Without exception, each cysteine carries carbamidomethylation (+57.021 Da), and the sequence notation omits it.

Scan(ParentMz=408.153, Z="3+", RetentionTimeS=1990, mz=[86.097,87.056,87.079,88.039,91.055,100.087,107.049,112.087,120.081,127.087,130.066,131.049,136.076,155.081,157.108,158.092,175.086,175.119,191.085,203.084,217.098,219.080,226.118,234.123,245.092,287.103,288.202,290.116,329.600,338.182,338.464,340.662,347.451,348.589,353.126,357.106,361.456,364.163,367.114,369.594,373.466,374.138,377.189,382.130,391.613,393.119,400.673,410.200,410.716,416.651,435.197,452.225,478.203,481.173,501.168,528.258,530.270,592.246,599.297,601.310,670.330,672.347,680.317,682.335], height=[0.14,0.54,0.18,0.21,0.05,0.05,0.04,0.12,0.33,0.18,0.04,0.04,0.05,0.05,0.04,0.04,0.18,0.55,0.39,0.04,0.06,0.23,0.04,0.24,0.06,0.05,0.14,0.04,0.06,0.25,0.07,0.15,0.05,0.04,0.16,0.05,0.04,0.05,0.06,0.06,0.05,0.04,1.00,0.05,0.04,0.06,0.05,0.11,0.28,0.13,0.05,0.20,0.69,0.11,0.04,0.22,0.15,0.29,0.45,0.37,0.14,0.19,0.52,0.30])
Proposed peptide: NFEVNNNYR plus an iron(III) ion in place of three protons (+52.911 Da), site not determined, 90%
Protein match: Photosystem I-associated linker protein CpcL (cpcL, P74625)
Species: Synechocystis sp.
Precursor neutral mass: 1221.437 Da
Peak identities:
  175.119 y1
  338.182 y2
  452.225 y3
  680.317 y5
  340.662 y5 2+
  481.173 y7 2+
  157.108 y1-H2O
  158.092 y1-NH3
  435.197 y3-NH3
  245.092 b2-NH3
  87.056 a1
  234.123 a2
  112.087 immonium R-NH3
  120.081 immonium F
  136.076 immonium Y

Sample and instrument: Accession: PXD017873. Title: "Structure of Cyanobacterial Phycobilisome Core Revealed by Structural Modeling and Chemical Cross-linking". Sample species: Synechocystis sp. PCC 6803 substr. GT-S. Conditions of this sample: treatment: BS3 chemical cross-linking. The proteins underwent trypsin digestion. Mass spectrometer: Q Exactive HF.